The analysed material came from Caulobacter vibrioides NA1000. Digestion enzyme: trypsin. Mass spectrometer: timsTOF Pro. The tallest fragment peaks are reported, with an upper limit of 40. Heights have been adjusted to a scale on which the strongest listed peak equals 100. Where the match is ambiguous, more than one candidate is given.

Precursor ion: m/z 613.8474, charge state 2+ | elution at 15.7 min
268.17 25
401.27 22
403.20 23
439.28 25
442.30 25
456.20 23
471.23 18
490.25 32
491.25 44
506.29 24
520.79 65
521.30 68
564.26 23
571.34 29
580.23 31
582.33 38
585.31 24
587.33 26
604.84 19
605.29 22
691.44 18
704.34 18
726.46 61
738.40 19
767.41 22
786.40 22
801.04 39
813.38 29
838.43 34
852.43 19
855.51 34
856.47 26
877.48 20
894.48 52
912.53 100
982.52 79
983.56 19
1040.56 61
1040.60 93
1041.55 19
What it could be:
1) SVGAGEQRPVVK, very strong
Modified residues: none | Elemental formula: C52H91N17O17 | Backbone bonds with an ion: 7 of 11 | From protein: Acetyltransferase component of pyruvate dehydrogenase complex (CCNA_01803, A0A0H3C893) | Organism: Caulobacter vibrioides | Peptide ends: one end was not made by the enzyme | Order not fixed by the main ion series: S1-V2, Q7-R8, P9-V10, V11-K12
Peaks accounted for:
* 442.30 = y4
* 471.23 = internal GEQR
* 491.25 = b10^2
* 520.79 = y10^2
* 604.84 = p-18^2
* 726.46 = y6
* 855.51 = y7
* 912.53 = y8
* 983.56 = y9
* 1040.60 = y10